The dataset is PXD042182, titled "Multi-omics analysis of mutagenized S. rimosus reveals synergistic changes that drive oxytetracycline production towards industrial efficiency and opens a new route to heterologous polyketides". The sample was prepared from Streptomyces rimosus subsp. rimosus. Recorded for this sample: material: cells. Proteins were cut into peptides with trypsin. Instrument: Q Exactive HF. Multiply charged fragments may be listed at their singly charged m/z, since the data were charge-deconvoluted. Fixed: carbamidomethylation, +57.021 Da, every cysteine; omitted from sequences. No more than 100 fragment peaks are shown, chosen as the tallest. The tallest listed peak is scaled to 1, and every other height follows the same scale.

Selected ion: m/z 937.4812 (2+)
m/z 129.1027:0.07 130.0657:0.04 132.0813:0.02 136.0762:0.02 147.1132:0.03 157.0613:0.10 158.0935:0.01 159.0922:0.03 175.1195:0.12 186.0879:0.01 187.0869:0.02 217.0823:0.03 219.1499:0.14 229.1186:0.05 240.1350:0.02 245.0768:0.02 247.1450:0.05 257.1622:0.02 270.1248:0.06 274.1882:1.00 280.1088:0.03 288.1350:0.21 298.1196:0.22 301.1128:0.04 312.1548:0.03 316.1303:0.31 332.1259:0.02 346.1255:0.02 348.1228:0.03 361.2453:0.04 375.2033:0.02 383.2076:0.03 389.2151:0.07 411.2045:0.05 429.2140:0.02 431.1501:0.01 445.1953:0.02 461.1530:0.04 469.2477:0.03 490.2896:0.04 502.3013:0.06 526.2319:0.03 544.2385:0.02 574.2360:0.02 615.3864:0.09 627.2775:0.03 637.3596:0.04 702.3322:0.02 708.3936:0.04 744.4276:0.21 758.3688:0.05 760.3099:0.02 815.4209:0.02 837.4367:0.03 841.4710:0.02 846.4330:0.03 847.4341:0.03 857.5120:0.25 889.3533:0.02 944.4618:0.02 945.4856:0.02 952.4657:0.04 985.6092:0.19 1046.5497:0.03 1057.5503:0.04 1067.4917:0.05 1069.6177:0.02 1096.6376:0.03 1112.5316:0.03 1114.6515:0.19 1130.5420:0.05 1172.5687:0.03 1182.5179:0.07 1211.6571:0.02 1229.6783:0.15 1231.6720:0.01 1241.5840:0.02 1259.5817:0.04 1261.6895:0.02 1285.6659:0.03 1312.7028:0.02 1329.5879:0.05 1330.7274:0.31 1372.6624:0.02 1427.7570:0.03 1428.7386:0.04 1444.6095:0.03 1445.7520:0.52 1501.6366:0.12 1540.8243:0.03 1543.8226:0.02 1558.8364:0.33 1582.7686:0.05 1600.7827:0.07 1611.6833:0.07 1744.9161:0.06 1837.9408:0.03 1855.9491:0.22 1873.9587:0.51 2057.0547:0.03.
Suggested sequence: EWIDTDEKIEIIDVR, 99%
Formula: C83H132N20O29
Theoretical neutral mass: 1872.9469 Da
Matched intensity: 72%
Cleavages seen: 14 of 14
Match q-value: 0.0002
Protein match: Adenylyltransferase/sulfurtransferase MoeZ (moeZ, A0ABY3Z0B4)
Observed mass: 1872.948 Da
Peak identities: 158.0935 [y1-NH3], 159.0922 [imm W], 175.1195 [y1], 217.0823 [internal DT], 229.1186 [internal ID], 245.0768 [internal DE], 257.1622 [y2-NH3], 274.1882 [y2], 288.1350 [a2], 298.1196 [b2-H2O], 316.1303 [b2], 346.1255 [internal TDE], 389.2151 [y3], 411.2045 [b3-H2O], 429.2140 [b3], 445.1953 [internal IDTD], 461.1530 [internal DTDE], 502.3013 [y4], 526.2319 [b4-H2O], 544.2385 [b4], 615.3864 [y5], 627.2775 [b5-H2O], 744.4276 [y6], 760.3099 [b6], 857.5120 [y7], 889.3533 [b7], 985.6092 [y8], 1096.6376 [y9-H2O], 1112.5316 [b9-H2O], 1114.6515 [y9], 1130.5420 [b9], 1211.6571 [y10-H2O], 1229.6783 [y10], 1241.5840 [b10-H2O], 1259.5817 [b10], 1330.7274 [y11], 1372.6624 [b11], 1428.7386 [y12-NH3], 1445.7520 [y12], 1540.8243 [y13-H2O], 1558.8364 [y13], 1582.7686 [b13-H2O], 1600.7827 [b13], 1744.9161 [y14], 1873.9587 [parent]